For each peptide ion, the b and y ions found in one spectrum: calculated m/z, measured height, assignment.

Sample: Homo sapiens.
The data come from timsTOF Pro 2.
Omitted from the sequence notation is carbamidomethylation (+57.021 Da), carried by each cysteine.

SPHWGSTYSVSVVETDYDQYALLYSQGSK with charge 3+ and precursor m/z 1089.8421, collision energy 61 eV
1129.589:999 [y_10]
1176.566:475 [y_21++]
1189.527:188 [b_11]
1257.647:508 [y_11]
1288.596:761 [b_12]
1372.674:679 [y_12]
1387.664:279 [b_13]
1516.707:393 [b_14]

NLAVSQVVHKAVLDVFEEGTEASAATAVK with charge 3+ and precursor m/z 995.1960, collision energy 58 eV
503.264:661 [y_11++]
647.372:377 [y_7]
680.409:515 [b_13++]
712.399:584 [b_7]
718.409:699 [y_8]
737.922:822 [b_14++]
787.457:484 [b_15++]
811.467:423 [b_8]
847.452:353 [y_9]
860.991:292 [b_16++]
925.512:361 [b_17++]
948.500:453 [y_10]
948.526:446 [b_9]
954.483:269 [y_19++]
1005.521:860 [y_11]
1018.531:830 [y_20++]
1069.068:500 [b_20++]
1076.621:484 [b_10]
1134.564:999 [y_12]
1136.595:599 [y_22++]
1147.658:607 [b_11]
1169.108:476 [b_22++]
1186.129:400 [y_23++]
1212.624:384 [b_23++]
1246.727:423 [b_12]
1263.606:592 [y_13]
1293.674:377 [y_25++]
1343.208:500 [y_26++]
1359.811:230 [b_13]
1369.703:392 [b_27++]
1378.727:300 [y_27++]
1410.675:238 [y_14]
1435.269:577 [y_28++]
1474.838:407 [b_14]
1509.743:184 [y_15]
1573.906:238 [b_15]
1624.770:108 [y_16]
1737.854:246 [y_17]

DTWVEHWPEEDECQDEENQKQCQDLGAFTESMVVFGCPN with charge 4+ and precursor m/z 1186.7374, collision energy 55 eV
1208.540:278 [y_21++]
1240.534:752 [y_11]
1293.011:886 [b_20++]
1309.548:525 [b_10]
1357.041:947 [b_21++]
1437.056:979 [b_22++]
1976.786:999 [b_32++]

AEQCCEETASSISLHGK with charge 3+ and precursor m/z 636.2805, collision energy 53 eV
341.193:999 [y_3]
454.277:623 [y_4]
541.309:616 [y_5]
649.207:567 [b_5]
654.393:527 [y_6]
741.425:464 [y_7]
778.249:519 [b_6]
828.457:376 [y_8]
899.495:184 [y_9]
1000.542:328 [y_10]
1258.627:296 [y_12]

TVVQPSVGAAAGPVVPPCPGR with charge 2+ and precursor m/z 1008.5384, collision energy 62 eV
525.303:205 [b_5]
586.277:281 [y_5]
612.335:297 [b_6]
683.329:999 [y_6]
782.398:229 [y_7]
839.462:498 [b_9]
881.466:88 [y_8]
978.519:197 [y_9]
981.536:369 [b_11]
1035.540:40 [y_10]
1106.578:136 [y_11]

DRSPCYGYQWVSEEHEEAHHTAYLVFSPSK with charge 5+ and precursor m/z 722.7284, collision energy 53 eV
209.618:75 [y_4++]
331.198:416 [y_3]
359.167:649 [b_3]
418.230:466 [y_4]
418.671:791 [b_7++]
456.220:541 [b_4]
565.298:375 [y_5]
616.251:100 [b_5]
664.366:300 [y_6]
779.314:558 [b_6]
836.336:583 [b_7]
858.423:999 [y_15++]
1011.551:649 [y_9]
1112.599:541 [y_10]
1127.458:316 [b_9]
1412.605:158 [b_11]
1499.637:325 [b_12]
1852.898:583 [y_16]

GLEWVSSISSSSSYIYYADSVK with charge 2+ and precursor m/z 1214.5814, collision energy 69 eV
333.213:999 [y_3]
486.235:755 [b_4]
585.303:808 [b_5]
672.335:988 [b_6]
682.341:521 [y_6]
845.404:563 [y_7]
872.451:223 [b_8]
958.488:701 [y_8]
959.483:106 [b_9]
1208.583:319 [y_10]
1295.615:489 [y_11]
1307.611:542 [b_13]
1382.647:765 [y_12]
1469.679:744 [y_13]
1470.675:957 [b_14]
1556.712:414 [y_14]
1669.796:478 [y_15]
1756.828:234 [y_16]
1843.860:266 [y_17]
1942.928:786 [y_18]

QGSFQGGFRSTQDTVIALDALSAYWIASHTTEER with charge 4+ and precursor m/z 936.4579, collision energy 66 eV
304.162:471 [y_2]
386.683:485 [y_6++]
430.199:500 [y_7++]
522.259:654 [y_9++]
534.252:162 [y_4]
577.273:570 [b_11++]
615.299:387 [y_10++]
635.299:408 [y_5]
698.816:457 [b_13++]
749.339:570 [b_14++]
772.358:676 [y_6]
859.390:697 [y_7]
930.428:999 [y_8]
965.459:310 [b_9]
1043.512:387 [y_9]
1052.491:584 [b_10]
1123.576:274 [y_20++]
1140.566:63 [b_22++]
1153.538:338 [b_11]
1229.591:422 [y_10]
1231.614:352 [y_22++]
1281.597:310 [b_12]
1295.643:63 [y_23++]
1350.656:429 [b_25++]
1392.654:211 [y_11]
1396.624:415 [b_13]
1442.717:63 [b_27++]
1463.691:281 [y_12]
1467.733:267 [y_26++]
1497.672:176 [b_14]
1550.723:542 [y_13]
1554.762:310 [b_29++]
1569.778:63 [y_28++]
1663.807:176 [y_14]
1734.845:63 [y_15]
1735.852:436 [y_31++]
1962.956:63 [y_17]